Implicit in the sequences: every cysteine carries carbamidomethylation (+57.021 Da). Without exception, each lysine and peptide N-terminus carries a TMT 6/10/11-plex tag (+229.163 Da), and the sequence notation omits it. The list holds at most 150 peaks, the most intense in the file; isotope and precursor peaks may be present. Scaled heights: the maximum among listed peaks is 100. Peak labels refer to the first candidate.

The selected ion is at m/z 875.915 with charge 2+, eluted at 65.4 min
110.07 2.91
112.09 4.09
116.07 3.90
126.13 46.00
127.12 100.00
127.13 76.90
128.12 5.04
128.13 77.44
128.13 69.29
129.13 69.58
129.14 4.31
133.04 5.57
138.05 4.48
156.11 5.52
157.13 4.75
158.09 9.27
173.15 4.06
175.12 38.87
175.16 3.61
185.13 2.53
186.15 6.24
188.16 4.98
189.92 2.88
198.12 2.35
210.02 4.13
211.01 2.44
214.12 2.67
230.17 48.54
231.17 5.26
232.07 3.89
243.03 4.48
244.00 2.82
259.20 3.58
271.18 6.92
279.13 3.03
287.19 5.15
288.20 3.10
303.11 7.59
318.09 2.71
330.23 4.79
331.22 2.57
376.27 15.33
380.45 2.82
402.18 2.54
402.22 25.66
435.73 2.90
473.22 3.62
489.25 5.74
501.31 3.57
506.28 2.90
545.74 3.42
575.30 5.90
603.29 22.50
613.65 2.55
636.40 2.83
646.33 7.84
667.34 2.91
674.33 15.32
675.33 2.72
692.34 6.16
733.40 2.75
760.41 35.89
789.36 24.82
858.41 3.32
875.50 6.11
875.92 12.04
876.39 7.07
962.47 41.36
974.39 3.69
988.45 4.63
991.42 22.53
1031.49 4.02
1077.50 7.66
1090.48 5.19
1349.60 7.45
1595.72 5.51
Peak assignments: 112.09 -> imm R-NH3 | 126.13 -> reporter ion | 127.12 -> reporter ion | 127.13 -> reporter ion | 128.12 -> reporter ion | 128.13 -> reporter ion | 128.13 -> reporter ion | 129.13 -> reporter ion | 129.14 -> reporter ion | 133.04 -> imm C(cam) | 157.13 -> int AL-CO | 158.09 -> y1-NH3 | 175.12 -> y1 | 185.13 -> int AL | 214.12 -> int AAA | 230.17 -> whole tag | 231.17 -> whole tag iso1 | 232.07 -> int CA | 259.20 -> a1 | 271.18 -> y2-NH3 | 287.19 -> b1 | 288.20 -> y2 | 303.11 -> int CAA | 318.09 -> int N[Deamidated]SD | 402.18 -> int VCAA | 402.22 -> b2 | 489.25 -> b3 | 501.31 -> y5 | 575.30 -> a4 | 603.29 -> b4 | 646.33 -> a5 | 674.33 -> b5 | 675.33 -> b5 iso1 | 760.41 -> y7 | 789.36 -> b6 | 858.41 -> y8-NH3 | 875.92 -> p^2 | 962.47 -> y9 | 974.39 -> b8-NH3 | 991.42 -> b8 | 1077.50 -> y10 | 1090.48 -> b9 | 1349.60 -> y13
Top hit: GDSNAN[Deamidated]SDVCAAALR
Probability: 99%
Calculated monoisotopic mass: 1749.8155 Da
Share of listed intensity explained: 86%
Species: Homo sapiens
Precursor neutral mass: 1749.815 Da

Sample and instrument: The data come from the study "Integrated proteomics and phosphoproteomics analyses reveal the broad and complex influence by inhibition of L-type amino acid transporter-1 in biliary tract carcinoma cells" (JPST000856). The sample was sourced from Homo sapiens. Sample conditions: strain: KKU-055; material: biliary tract cancer cells; extract: whole proteome. Proteolysis was carried out with trypsin. The spectra were recorded on Q Exactive.